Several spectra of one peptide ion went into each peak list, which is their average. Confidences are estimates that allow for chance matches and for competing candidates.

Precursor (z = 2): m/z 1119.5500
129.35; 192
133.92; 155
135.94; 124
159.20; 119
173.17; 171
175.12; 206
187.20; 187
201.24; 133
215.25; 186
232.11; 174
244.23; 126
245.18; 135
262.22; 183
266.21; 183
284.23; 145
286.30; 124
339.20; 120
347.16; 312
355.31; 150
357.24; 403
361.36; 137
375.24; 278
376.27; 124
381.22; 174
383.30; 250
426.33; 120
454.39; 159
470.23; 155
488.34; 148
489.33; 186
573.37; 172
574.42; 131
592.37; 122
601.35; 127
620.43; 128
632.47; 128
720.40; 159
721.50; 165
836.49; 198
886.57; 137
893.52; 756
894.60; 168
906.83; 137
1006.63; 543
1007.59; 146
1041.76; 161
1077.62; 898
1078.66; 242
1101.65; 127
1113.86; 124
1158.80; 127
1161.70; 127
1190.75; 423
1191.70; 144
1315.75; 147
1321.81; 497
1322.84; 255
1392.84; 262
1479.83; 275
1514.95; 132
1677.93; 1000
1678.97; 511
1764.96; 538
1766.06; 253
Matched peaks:
y_1: 175.12
a_2: 187.20
b_2: 215.25
a_3: 347.16
b_3-H2O: 357.24
b_3: 375.24
y_5: 489.33
y_6: 620.43
y_8: 836.49
y_9: 893.52
y_9 M+1: 894.60
y_10: 1006.63
y_10 M+1: 1007.59
y_11: 1077.62
y_11 M+1: 1078.66
b_11: 1161.70
y_12: 1190.75
y_12 M+1: 1191.70
y_13: 1321.81
y_13 M+1: 1322.84
y_14: 1392.84
y_15: 1479.83
y_17: 1677.93
y_17 M+1: 1678.97
y_18: 1764.96
y_18 M+1: 1766.06
Shortlist:
  LTC[Carbamidomethyl]VSPTSAMIALGSEMSGGIR, very high
Mods: carbamidomethylation on C3
Chemical formula: C92H160N26O32S3
Theoretical neutral mass: 2237.0854 Da
Share of listed intensity explained: 62%
Cleavages seen: 15 of 21

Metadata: Species of origin: Zea mays. Method used for fragmentation: HCD. Low-resolution MS/MS; allow 0.5 m/z on fragment masses.